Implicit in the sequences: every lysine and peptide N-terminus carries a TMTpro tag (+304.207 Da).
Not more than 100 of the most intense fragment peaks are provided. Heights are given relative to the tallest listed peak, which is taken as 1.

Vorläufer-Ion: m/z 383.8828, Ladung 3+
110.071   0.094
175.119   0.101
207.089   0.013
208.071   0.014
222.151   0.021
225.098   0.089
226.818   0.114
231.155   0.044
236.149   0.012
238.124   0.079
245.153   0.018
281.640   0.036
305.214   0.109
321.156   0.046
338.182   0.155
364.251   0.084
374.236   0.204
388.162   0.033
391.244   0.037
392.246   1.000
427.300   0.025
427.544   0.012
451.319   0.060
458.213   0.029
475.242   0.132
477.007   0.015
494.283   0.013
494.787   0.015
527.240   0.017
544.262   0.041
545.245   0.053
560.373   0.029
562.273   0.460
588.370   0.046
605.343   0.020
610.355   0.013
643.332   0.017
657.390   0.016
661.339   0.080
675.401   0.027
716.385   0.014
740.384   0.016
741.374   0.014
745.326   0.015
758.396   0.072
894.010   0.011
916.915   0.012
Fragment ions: y1+ = 175.119; y2+ = 338.182; y3+ = 475.242; y3++ = 238.124; y4+ = 562.273; y4++ = 281.640; y5+ = 661.339; y6+ = 758.396; b1+ = 392.246; b3+ = 588.370; b4+ = 675.401; y2-NH3+ = 321.156; y3-NH3+ = 458.213; y4-H2O+ = 544.262; y4-NH3+ = 545.245; y5-H2O+ = 643.332; y6-H2O+ = 740.384; y6-NH3+ = 741.374; b4-H2O+ = 657.390; a1+ = 364.251; a3+ = 560.373; internal SH-H2O = 207.089; internal SH = 225.098; internal SHY = 388.162; imm H = 110.071; tag ion = 305.214
Best match: SPVSHYR
Confidence in the match: 99%
Competing matches: none
PTMs: only the fixed ones
Elemental formula: C45[13C]7H81N13[15N]2O14
Mass error: +0.2 ppm
Intensity explained: 80%
Cleavages seen: 6 of 6
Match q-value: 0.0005

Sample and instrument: Protein cleavage by trypsin. Spectrometer: Orbitrap Fusion Lumos.